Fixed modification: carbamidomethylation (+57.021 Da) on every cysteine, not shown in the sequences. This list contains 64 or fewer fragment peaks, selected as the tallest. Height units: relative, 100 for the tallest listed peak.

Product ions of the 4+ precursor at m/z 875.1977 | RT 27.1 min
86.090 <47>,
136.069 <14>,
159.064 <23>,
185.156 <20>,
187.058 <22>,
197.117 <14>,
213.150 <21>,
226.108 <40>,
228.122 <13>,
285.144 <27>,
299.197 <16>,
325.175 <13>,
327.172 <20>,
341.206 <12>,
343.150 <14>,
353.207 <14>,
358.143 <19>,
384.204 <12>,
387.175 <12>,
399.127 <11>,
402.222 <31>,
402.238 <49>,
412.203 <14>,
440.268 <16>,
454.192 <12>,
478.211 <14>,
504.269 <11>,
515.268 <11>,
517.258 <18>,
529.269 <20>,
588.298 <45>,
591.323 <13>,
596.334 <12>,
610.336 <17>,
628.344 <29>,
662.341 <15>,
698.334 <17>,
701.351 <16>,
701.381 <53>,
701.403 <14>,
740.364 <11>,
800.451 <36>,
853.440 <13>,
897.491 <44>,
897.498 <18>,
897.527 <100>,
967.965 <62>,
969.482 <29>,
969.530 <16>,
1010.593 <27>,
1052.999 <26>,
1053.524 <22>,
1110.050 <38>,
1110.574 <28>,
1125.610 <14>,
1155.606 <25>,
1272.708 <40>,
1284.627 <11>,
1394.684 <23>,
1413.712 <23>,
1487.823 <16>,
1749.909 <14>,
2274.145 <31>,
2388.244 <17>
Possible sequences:
- IVAGVGMPQVSAIDNCVEVASKFDIPVIADGGIR: highly likely
Modified residues: only the fixed ones; Mass error: -12.6 ppm; Share of listed intensity explained: 25%; Protein's organism: Helicobacter pylori; Precursor neutral mass: 3496.762 Da; Residues whose order the peaks leave open: I1-M7, P8-A12, I13-V17, E18-A20, S21-K22, I28-D30, G31-R34
Fragment assignments:
86.090 <47> = ?,
136.069 <14> = ?,
159.064 <23> = ?,
185.156 <20> = ?,
187.058 <22> = ?,
197.117 <14> = ?,
213.150 <21> = ?,
226.108 <40> = ?,
228.122 <13> = ?,
285.144 <27> = ?,
299.197 <16> = ?,
325.175 <13> = ?,
327.172 <20> = ?,
341.206 <12> = ?,
343.150 <14> = ?,
353.207 <14> = ?,
358.143 <19> = ?,
384.204 <12> = ?,
387.175 <12> = ?,
399.127 <11> = ?,
402.222 <31> = ?,
402.238 <49> = y4,
412.203 <14> = ?,
440.268 <16> = ?,
454.192 <12> = ?,
478.211 <14> = ?,
504.269 <11> = ?,
515.268 <11> = ?,
517.258 <18> = ?,
529.269 <20> = ?,
588.298 <45> = ?,
591.323 <13> = ?,
596.334 <12> = y17(3+),
610.336 <17> = b7-H2O,
628.344 <29> = b7,
662.341 <15> = ?,
698.334 <17> = ?,
701.351 <16> = ?,
701.381 <53> = ?,
701.403 <14> = y7,
740.364 <11> = ?,
800.451 <36> = y8,
853.440 <13> = ?,
897.491 <44> = ?,
897.498 <18> = ?,
897.527 <100> = y9,
967.965 <62> = ?,
969.482 <29> = ?,
969.530 <16> = ?,
1010.593 <27> = y10,
1052.999 <26> = ?,
1053.524 <22> = ?,
1110.050 <38> = ?,
1110.574 <28> = ?,
1125.610 <14> = y11,
1155.606 <25> = ?,
1272.708 <40> = y12,
1284.627 <11> = ?,
1394.684 <23> = ?,
1413.712 <23> = ?,
1487.823 <16> = y14,
1749.909 <14> = ?,
2274.145 <31> = ?,
2388.244 <17> = y22

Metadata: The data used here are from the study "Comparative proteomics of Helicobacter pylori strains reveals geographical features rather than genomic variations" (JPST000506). The digest was prepared with trypsin.